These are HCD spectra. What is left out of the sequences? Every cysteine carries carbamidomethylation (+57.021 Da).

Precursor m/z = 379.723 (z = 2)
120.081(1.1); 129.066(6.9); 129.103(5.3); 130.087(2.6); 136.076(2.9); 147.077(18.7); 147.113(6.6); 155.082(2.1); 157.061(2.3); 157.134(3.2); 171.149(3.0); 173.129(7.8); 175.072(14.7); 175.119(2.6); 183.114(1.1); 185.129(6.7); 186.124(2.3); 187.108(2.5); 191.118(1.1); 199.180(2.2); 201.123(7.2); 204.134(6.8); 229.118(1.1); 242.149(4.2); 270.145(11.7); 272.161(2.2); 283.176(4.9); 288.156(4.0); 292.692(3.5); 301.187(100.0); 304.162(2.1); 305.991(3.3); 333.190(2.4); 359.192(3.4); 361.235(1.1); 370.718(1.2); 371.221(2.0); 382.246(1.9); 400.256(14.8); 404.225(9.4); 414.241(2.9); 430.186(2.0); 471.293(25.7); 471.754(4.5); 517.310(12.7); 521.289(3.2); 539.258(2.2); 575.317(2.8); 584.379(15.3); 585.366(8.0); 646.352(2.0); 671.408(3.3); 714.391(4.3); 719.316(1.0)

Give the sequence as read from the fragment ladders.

The precursor is at m/z 379.723, its charge is 2+, and its neutral mass is 757.431 Da.

y ions: C-terminus first, starting mass water plus a proton (19.018):
y1 147.113: +128.095 = K
y2 204.134: +57.021 = G
y3 301.187: +97.053 = P
y4 400.256: +99.069 = V
y5 471.293: +71.037 = A
y6 584.379: +113.086 = L/I
y7 671.408: +87.029 = S
Remainder from the last y ion to MH+: 87.03 = S

b series, read from the N-terminus, starting from a proton (1.007):
b2 175.072: +174.065 = maybe S + S
b3 288.156: +113.084 = L/I
b4 359.192: +71.036 = A

The peptide assignment is SSLAVPGK, for which the calculated mass is 757.433 Da. The steps do not tell L from I, so the letters chosen there are not shown by the ladders.

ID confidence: 99%
Explained peaks: 129.103 -> y(1)-H2O | 130.087 -> y(1)-NH3 | 147.077 -> a(2) | 147.113 -> y(1) | 155.082 -> int. PG | 157.061 -> b(2)-H2O | 157.134 -> int. LA-CO | 173.129 -> int. SL-CO | 175.072 -> b(2) | 183.114 -> int. SL-H2O | 185.129 -> int. LA | 186.124 -> y(2)-H2O | 187.108 -> y(2)-NH3 | 201.123 -> int. SL | 204.134 -> y(2) | 270.145 -> b(3)-H2O | 272.161 -> int. SLA | 283.176 -> y(3)-H2O | 288.156 -> b(3) | 292.692 -> y(6)++ | 301.187 -> y(3) | 359.192 -> b(4) | 370.718 -> parent-H2O++ | 382.246 -> y(4)-H2O | 400.256 -> y(4) | 471.293 -> y(5) | 584.379 -> y(6) | 671.408 -> y(7)